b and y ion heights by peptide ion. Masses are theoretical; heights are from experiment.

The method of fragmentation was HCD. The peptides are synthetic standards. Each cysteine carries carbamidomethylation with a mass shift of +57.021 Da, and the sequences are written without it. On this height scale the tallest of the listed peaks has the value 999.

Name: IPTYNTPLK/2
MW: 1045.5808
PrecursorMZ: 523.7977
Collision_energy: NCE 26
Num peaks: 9
147.113 20 y1
211.144 50 b2
357.250 20 y3
418.729 10 y7^2+
467.256 999 y8^2+
572.340 30 y5
735.404 70 y6
836.451 190 y7
933.504 150 y8

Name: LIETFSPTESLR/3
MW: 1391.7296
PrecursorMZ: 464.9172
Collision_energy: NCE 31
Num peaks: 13
175.119 699 y1
227.175 999 b2
288.203 200 y2
351.693 350 y6^2+
356.218 100 b3
375.235 749 y3
395.209 100 y7^2+
457.266 50 b4
504.278 450 y4
605.325 500 y5
702.378 799 y6
789.410 250 y7
936.479 200 y8

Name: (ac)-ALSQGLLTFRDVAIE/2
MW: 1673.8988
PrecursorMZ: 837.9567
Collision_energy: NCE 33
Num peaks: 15
148.060 709 y1
227.139 999 b2
261.145 899 y2
314.171 549 b3
499.251 979 b5
702.378 400 y6
849.446 529 y7
950.494 699 y8
973.535 260 b9
1063.578 929 y9
1176.662 320 y10
1233.684 989 y11
1244.663 699 b11
1343.732 390 b12
1414.769 949 b13

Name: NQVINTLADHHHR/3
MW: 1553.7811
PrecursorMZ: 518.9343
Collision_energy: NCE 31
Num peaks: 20
175.119 160 y1
225.122 20 y3^2+
243.109 509 b2
293.651 130 y4^2+
312.178 150 y2
342.177 170 b3
386.684 40 y6^2+
443.226 70 y7^2+
449.237 150 y3
493.749 180 y8^2+
550.771 609 y9^2+
586.296 240 y4
607.313 999 y10^2+
656.847 729 y11^2+
701.323 110 y5
720.876 40 y12^2+
772.360 210 y6
885.444 80 y7
986.492 60 y8
1100.534 80 y9

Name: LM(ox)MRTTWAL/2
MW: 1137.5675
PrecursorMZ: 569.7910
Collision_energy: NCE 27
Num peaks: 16
132.102 420 y1
203.139 599 y2
261.127 130 b2
375.685 50 b6^2+
389.218 60 y3
468.725 569 b7^2+
504.244 460 b8^2+
513.249 20 y8^2+
548.268 60 b4
649.316 50 b5
747.415 70 y6
750.364 490 b6
878.455 809 y7
936.443 999 b7
1007.480 819 b8
1025.491 120 y8

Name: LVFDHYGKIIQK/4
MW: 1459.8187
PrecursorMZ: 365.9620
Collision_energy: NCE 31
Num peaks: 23
147.113 639 y1
194.631 20 y3^2+
213.160 190 b2
251.173 50 y4^2+
275.171 500 y2
315.221 20 y5^2+
329.531 90 y8^3+
343.732 70 y6^2+
367.873 60 y9^3+
388.255 749 y3
416.896 270 y10^3+
425.263 150 y7^2+
449.919 30 y11^3+
480.751 20 b8^2+
493.793 999 y8^2+
501.340 330 y4
551.306 659 y9^2+
624.840 619 y10^2+
629.434 70 y5
686.456 500 y6
849.519 529 y7
960.494 10 b8
986.578 30 y8